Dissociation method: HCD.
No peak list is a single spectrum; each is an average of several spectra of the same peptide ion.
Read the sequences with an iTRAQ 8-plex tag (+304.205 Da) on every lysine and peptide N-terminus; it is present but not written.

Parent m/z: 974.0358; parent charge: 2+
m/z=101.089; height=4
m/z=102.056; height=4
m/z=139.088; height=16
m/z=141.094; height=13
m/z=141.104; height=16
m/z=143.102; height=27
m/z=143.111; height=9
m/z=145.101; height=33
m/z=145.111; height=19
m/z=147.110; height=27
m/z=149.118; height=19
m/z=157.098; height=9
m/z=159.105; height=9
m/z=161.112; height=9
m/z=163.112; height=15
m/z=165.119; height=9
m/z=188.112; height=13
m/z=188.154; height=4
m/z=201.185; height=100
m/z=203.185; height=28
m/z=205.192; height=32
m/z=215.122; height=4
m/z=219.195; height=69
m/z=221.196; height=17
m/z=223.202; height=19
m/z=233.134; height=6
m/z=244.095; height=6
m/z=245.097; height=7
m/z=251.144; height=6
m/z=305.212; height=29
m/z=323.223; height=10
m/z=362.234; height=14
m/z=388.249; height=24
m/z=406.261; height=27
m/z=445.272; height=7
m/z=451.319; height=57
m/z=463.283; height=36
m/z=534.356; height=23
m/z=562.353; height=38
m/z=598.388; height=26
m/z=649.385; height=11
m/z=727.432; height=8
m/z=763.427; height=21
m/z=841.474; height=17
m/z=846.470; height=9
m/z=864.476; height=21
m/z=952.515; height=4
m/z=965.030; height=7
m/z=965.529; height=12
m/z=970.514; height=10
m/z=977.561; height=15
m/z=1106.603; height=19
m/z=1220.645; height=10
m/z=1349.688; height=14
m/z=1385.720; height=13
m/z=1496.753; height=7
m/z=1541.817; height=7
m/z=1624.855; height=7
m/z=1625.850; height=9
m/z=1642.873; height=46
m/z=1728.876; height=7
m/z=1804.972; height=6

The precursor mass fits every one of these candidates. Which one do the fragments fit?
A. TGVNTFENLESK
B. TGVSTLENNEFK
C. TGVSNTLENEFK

C, that is, TGVSNTLENEFK. The number of matched b and y ions is 7 for A, 14 for B and 18 for C.

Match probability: 0.99
Assigned peaks:
y1	451.319
y2	598.388
y3	727.432
y4	841.474
y5	970.514
y9	1385.720
y11	1541.817
b1	406.261
b2	463.283
b3	562.353
b4	649.385
b5	763.427
b6	864.476
b7	977.561
b8	1106.603
b9	1220.645
b10	1349.688
b11	1496.753
y5-H2O	952.515
b2-H2O	445.272
b6-H2O	846.470
a3	534.356
precursor-H2O^2	965.030
precursor-NH3^2	965.529
E immonium	102.056
whole tag	305.212